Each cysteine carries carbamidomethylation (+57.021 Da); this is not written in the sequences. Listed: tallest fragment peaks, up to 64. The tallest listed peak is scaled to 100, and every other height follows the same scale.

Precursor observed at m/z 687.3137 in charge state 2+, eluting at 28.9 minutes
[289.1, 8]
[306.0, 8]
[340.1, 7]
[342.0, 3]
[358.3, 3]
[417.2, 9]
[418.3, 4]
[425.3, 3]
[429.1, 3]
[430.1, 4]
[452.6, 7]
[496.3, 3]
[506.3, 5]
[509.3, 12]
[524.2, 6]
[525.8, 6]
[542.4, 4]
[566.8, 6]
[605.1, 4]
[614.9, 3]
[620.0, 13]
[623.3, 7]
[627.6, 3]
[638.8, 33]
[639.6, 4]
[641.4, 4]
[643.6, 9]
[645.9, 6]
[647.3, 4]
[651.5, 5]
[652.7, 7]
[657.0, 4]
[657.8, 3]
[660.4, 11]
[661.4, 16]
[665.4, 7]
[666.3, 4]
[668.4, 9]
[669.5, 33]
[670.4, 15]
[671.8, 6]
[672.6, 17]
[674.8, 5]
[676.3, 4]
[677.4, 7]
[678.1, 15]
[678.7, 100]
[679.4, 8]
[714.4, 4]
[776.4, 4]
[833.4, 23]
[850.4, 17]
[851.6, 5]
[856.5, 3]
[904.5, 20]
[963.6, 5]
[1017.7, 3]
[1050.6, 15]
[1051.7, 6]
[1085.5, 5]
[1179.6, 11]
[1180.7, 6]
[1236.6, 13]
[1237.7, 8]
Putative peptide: HGESLW(kyn)NQENR (90%)
Modified residues: oxidation to kynurenine on W6
Theoretical neutral mass: 1372.6120 Da
Error: +0.6 ppm
Protein's organism: Mus musculus
Precursor neutral mass: 1372.613 Da
Residues the ladder does not order: N7-E9, N10-R11
Fragment ions:
[289.1, 8] y2
[306.0, 8] none
[340.1, 7] none
[342.0, 3] none
[358.3, 3] none
[417.2, 9] none
[418.3, 4] none
[425.3, 3] none
[429.1, 3] none
[430.1, 4] none
[452.6, 7] none
[496.3, 3] a5
[506.3, 5] b5-H2O
[509.3, 12] none
[524.2, 6] b5
[525.8, 6] y8++
[542.4, 4] none
[566.8, 6] none
[605.1, 4] none
[614.9, 3] none
[620.0, 13] none
[623.3, 7] none
[627.6, 3] none
[638.8, 33] none
[639.6, 4] none
[641.4, 4] none
[643.6, 9] none
[645.9, 6] none
[647.3, 4] none
[651.5, 5] none
[652.7, 7] none
[657.0, 4] none
[657.8, 3] none
[660.4, 11] y5
[661.4, 16] none
[665.4, 7] none
[666.3, 4] none
[668.4, 9] none
[669.5, 33] none
[670.4, 15] none
[671.8, 6] none
[672.6, 17] none
[674.8, 5] none
[676.3, 4] none
[677.4, 7] none
[678.1, 15] none
[678.7, 100] precursor-H2O++
[679.4, 8] none
[714.4, 4] b6
[776.4, 4] none
[833.4, 23] y6-NH3
[850.4, 17] y6
[851.6, 5] y6 iso1
[856.5, 3] none
[904.5, 20] none
[963.6, 5] y7
[1017.7, 3] none
[1050.6, 15] y8
[1051.7, 6] y8 iso1
[1085.5, 5] b9
[1179.6, 11] y9
[1180.7, 6] y9 iso1
[1236.6, 13] y10
[1237.7, 8] y10 iso1

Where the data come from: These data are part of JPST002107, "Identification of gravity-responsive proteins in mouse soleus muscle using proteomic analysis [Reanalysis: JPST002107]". The sample derives from Mus musculus. Sample conditions: strain: C57BL/6J; material: soleus muscle; treatment: hypergravity. Digestion was done with trypsin. Spectra from LTQ Orbitrap Elite. Fragments were measured at unit resolution, so match them within 0.5 m/z.